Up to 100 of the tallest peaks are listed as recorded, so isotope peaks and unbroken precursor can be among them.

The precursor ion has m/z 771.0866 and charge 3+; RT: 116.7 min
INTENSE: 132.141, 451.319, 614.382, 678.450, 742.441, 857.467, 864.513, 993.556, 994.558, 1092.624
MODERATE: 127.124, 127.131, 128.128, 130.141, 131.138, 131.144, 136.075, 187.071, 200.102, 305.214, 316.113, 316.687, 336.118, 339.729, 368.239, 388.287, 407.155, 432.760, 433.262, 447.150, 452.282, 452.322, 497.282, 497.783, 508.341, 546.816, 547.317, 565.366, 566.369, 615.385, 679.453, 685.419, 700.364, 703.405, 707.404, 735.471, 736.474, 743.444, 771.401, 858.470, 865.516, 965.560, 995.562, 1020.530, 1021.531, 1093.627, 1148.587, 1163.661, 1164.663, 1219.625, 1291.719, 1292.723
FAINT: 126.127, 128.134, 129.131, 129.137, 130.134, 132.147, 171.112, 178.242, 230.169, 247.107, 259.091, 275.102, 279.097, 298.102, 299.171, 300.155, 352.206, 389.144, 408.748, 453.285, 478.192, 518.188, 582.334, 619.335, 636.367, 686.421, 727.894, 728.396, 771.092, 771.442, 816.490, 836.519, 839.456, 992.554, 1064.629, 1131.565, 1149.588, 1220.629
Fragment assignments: 993.556 [b6]; 614.382 [y2]; 451.319 [y1]; 678.450 [b3]; 864.513 [b5]; 857.467 [y5]; 742.441 [y4]; 994.558 [b6 isotope]; 1092.624 [b7]; 132.141 [reporter]; 565.366 [b2]; 1163.661 [b8]; 735.471 [b4]; 131.138 [reporter]; 1020.530 [y6]; 130.141 [reporter]; 131.144 [reporter]; 858.470 [y5 isotope]; 136.075 [Imm-Y]; 452.282 [b1]; 187.071 [internal GE]; 615.385 [y2 isotope]; 1093.627 [b7 isotope]; 685.419 [y3]; 1164.663 [b8 isotope]; 865.516 [b5 isotope]; 679.453 [b3 isotope]; 743.444 [y4 isotope]; 316.113 [internal GEE]; 1021.531 [y6 isotope]; 200.102 [internal AQ]; 127.131 [reporter]; 1291.719 [b9]; 452.322 [y1 isotope]; 336.118 [internal YDG]; 127.124 [reporter]; 965.560 [a6]; 736.474 [b4 isotope]; 1148.587 [y7]; 566.369 [b2 isotope]; 995.562 [b6 2nd isotope]; 1292.723 [b9 isotope]; 1219.625 [y8]; 305.214 [intact tag]; 128.128 [reporter]; 407.155 [internal QYD]; 126.127 [reporter]; 259.091 [internal EE]; 1064.629 [a7]; 129.137 [reporter]; 279.097 [internal YD]; 171.112 [internal LG]; 836.519 [a5]; 1131.565 [y7-NH3]; 129.131 [reporter]; 839.456 [y5-H2O]; 686.421 [y3 isotope]; 1149.588 [y7 isotope]; 128.134 [reporter]; 299.171 [internal VAQ]; 298.102 [internal GEE-H2O]; 478.192 [internal AQYD]; 453.285 [b1 isotope]; 130.134 [reporter]; 132.147 [reporter]; 300.155 [internal LGE]; 1220.629 [y8 isotope]
Call: [TMTpro]-FLLGEEVAQYDGAYK[TMTpro] (high)
Modifications: a TMTpro tag on the N-terminus and a TMTpro tag on K15; Elemental formula: C95[13C]14H165N19[15N]4O31; Precursor error: -0.6 ppm; Matched intensity: 84%; Protein: Pyruvate dehydrogenase E1 component subunit beta, mitochondrial (PDHB, P11177); Protein positions: 54-68; Observed mass: 2310.238 Da; Residues the ladder does not order: none

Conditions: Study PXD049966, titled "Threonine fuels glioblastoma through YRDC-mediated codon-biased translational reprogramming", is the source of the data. Biological source: Homo sapiens. Sample conditions: strain: GSC456; material: glioblastoma stem cells; health: glioblastoma; fraction: 04. The proteins underwent trypsin digestion. Peptides were fragmented with HCD and the spectra were recorded on Orbitrap Fusion Lumos.